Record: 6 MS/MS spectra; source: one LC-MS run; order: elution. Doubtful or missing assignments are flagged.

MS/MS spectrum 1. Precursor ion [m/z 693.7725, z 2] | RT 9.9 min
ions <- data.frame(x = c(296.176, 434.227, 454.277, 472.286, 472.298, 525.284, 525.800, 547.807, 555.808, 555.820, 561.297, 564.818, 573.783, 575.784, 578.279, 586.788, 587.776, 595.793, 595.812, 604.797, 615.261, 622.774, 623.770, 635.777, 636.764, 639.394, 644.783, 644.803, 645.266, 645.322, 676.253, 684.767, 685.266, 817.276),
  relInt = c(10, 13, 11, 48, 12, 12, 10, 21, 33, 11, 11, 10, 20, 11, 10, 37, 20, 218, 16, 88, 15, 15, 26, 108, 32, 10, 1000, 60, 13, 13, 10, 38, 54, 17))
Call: S[Phospho]RS[Phospho]RTS[Phospho]PVTR
Estimated probability: 30%
Next best: S[Phospho]RSRT[Phospho]S[Phospho]PVTR [10%]; SRS[Phospho]RT[Phospho]S[Phospho]PVTR [5%]; something else [55%]
Explained peaks (first sequence): y4-H2O = 454.277, y4 = 472.286, p-H3PO4²⁺ = 644.783, p-H2O²⁺ = 684.767, p-NH3²⁺ = 685.266, b6-H3PO4 = 817.276

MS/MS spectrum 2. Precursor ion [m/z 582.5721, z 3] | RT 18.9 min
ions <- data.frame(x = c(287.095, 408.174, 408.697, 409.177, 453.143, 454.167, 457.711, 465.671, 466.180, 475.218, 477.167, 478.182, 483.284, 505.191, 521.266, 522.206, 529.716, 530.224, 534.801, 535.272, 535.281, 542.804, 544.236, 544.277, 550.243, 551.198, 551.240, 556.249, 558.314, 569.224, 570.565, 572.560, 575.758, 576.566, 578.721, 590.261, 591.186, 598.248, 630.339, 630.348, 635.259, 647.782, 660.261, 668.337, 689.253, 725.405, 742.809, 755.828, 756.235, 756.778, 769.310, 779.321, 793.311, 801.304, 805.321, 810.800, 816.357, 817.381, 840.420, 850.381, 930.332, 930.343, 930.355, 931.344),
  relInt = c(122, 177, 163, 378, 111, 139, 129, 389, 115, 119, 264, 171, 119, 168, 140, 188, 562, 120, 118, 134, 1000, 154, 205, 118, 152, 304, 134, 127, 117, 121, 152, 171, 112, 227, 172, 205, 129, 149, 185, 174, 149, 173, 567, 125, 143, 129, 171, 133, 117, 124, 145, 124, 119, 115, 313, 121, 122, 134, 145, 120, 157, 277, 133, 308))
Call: HAY[Phospho]VHKPY[Phospho]LY[Phospho]SK
Estimated probability: 95%
Next best: none close
Intensity explained: 30%
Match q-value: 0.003
Taxon: Homo sapiens
Explained peaks: y6²⁺ = 465.671, y3 = 477.167, y7²⁺ = 529.716, b4 = 551.198, p-H2O³⁺ = 576.566, b8²⁺ = 578.721, y4 = 590.261, y8²⁺ = 598.248, b9²⁺ = 635.259, y9²⁺ = 647.782, b10²⁺ = 756.778, y10²⁺ = 769.310, b6 = 816.357, y6 = 930.343, y6 isotope = 931.344

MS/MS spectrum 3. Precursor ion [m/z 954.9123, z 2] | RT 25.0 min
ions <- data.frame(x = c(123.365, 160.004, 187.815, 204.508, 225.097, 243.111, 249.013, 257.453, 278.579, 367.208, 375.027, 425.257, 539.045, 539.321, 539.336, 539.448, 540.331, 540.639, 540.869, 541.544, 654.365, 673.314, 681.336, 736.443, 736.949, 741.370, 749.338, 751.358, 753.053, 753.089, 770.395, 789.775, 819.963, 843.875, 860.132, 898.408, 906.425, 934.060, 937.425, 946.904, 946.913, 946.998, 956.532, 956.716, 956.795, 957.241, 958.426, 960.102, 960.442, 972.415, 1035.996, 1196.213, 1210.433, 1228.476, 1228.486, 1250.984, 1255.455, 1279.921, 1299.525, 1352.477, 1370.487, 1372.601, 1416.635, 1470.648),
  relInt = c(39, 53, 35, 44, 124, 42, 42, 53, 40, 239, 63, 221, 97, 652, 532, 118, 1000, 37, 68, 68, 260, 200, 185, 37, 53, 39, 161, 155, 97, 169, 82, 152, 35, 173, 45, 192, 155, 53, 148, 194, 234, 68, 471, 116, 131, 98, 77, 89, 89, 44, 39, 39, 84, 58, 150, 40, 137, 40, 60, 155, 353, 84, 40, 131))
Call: HSGISQASEY[Phospho]DDPPGLR
Estimated probability: 65%
Next best: something else [35%]
Explained peaks: b2 = 225.097, y4-NH3 = 425.257, y5 = 539.336, y6 = 654.365, b7 = 681.336, y10 = 1228.486, b11 = 1255.455, y11 = 1299.525, b12-H2O = 1352.477, b12 = 1370.487

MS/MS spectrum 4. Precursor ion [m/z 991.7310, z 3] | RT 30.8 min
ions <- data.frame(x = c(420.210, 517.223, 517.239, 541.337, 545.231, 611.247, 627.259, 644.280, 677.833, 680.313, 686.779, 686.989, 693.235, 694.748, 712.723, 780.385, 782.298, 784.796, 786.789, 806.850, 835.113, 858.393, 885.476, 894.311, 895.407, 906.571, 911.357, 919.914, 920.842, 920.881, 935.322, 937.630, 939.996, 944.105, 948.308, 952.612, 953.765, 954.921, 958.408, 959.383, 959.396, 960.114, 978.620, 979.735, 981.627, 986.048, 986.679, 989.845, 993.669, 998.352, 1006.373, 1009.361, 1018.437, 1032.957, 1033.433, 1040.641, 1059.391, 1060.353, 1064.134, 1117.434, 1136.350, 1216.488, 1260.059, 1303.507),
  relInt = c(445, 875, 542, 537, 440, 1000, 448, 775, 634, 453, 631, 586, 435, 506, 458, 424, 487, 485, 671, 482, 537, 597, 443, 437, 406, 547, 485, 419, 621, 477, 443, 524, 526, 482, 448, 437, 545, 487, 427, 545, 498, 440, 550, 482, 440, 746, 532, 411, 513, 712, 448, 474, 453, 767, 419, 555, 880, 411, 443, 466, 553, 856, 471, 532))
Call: C[Carbamidomethyl]THSENY[Phospho]YSSDPMDQVGDSTVVGTSR via the M+1 peak
Estimated probability: 15%
Next best: C[Carbamidomethyl]THSENYY[Phospho]SSDPMDQVGDSTVVGTSR via the M+1 peak [10%]; something else [75%]
Explained peaks (first sequence): b11²⁺ = 712.723, b15²⁺ = 948.308

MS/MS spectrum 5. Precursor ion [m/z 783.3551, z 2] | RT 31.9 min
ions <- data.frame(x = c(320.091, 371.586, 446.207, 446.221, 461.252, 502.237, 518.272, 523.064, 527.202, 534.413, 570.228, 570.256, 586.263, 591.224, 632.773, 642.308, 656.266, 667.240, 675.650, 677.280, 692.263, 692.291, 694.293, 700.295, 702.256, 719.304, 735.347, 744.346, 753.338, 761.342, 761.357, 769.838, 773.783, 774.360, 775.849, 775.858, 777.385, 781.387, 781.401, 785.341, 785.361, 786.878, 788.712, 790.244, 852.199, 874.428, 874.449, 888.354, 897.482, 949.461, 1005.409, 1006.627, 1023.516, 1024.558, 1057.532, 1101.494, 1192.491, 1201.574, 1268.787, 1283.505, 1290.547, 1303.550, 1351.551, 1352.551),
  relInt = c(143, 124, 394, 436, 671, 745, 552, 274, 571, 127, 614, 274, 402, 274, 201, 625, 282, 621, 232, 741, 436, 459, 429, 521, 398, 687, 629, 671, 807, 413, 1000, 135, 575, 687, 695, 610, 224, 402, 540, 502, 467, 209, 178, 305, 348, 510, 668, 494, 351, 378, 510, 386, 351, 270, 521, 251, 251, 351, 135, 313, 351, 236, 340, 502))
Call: ITSY[Phospho]FLNEGSQAR
Estimated probability: 75%
Next best: ITS[Phospho]YFLNEGSQAR [20%]
Taxon: Homo sapiens
Explained peaks (first sequence): y4 = 461.252, y5 = 518.272, y10²⁺ = 632.773, b5 = 692.263, y7 = 761.357, p-H2O²⁺ = 774.360, y8 = 874.428, b10 = 1192.491, b11-NH3 = 1303.550, y11 = 1351.551, y11 isotope = 1352.551

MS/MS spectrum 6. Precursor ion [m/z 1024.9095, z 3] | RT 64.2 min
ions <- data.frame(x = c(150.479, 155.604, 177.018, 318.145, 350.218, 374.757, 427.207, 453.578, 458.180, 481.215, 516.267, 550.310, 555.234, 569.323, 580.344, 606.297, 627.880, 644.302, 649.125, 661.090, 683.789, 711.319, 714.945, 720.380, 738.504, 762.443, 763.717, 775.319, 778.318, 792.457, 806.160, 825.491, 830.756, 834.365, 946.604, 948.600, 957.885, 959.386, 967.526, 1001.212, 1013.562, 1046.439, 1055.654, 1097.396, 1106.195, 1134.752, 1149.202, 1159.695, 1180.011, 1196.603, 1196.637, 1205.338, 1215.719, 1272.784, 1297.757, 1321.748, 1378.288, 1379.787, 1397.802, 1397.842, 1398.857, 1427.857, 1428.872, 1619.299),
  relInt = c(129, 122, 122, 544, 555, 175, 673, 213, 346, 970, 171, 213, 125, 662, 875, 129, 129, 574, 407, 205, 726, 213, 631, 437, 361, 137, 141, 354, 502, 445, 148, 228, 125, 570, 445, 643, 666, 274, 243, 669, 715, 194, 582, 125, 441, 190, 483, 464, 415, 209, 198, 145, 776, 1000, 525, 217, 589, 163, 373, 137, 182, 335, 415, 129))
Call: AM[Oxidation]VYYMSTTIIAAVLGVILVLAIHPGN[Deamidated]PK
Estimated probability: 45%
Next best: something else [55%]
Explained peaks: b3 = 318.145, internal YYM = 458.180, b4 = 481.215, y11²⁺ = 580.344, b6-CH4SO = 711.319, y14²⁺ = 714.945, b6 = 775.319, y19²⁺ = 948.600, b9-H2O = 1046.439, y21²⁺ = 1055.654, y22²⁺ = 1106.195, y11 = 1159.695, y12 = 1272.784, y26²⁺ = 1378.288, y14 = 1428.872

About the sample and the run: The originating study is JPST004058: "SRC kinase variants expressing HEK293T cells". Sample origin: Homo sapiens. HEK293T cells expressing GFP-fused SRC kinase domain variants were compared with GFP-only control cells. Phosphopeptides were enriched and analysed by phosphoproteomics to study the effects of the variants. The sample: strain: HEK293T; material: cell lysate; extract: TiO2 phosphopeptide enrichment. Proteolysis was carried out with trypsin.